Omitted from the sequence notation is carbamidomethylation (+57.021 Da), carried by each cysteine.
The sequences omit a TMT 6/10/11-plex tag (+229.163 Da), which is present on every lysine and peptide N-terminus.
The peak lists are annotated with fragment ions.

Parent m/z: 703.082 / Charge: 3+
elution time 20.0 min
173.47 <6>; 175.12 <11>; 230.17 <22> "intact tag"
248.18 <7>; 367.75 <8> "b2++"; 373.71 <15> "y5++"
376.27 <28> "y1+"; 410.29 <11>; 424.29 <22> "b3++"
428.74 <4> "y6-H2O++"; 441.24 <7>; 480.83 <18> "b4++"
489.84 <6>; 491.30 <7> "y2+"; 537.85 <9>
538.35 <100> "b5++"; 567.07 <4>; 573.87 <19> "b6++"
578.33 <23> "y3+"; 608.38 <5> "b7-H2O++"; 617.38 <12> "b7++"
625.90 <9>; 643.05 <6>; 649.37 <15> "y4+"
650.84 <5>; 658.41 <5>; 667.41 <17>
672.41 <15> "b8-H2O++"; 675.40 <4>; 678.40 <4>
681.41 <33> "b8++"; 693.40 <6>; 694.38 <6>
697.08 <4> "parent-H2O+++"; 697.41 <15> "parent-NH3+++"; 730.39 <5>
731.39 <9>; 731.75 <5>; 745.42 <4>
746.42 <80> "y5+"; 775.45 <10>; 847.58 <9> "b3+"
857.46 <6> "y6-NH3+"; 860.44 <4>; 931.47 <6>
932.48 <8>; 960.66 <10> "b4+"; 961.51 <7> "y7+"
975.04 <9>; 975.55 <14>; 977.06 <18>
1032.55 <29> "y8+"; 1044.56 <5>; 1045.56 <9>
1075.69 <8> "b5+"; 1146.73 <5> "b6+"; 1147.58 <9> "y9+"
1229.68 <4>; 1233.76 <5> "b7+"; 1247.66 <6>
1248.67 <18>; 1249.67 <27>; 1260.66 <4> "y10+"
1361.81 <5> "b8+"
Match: KFIIN[Deamidated]ASQPASDK
Est. probability: 99%
Elemental formula: C87[13C]12H162N19[15N]3O27
Bonds covered: 11 of 12
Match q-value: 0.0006
Species: Chaetomium thermophilum
Neutral mass: 2106.224 Da
Order taken from the database: K1-F2

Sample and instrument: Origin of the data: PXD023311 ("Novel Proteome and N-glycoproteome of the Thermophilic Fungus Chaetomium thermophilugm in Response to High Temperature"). Sample from Thermochaetoides thermophila. Sample conditions: strain: CGMCC 3.17990; material: mycelium; medium: CCM medium; time: 3 days growth; temperature: 30, 50 and 55 °C mixed in one TMT set; fraction: 11. The proteins had been digested by trypsin. Instrument used: Q Exactive Plus. Fragmentation used: HCD.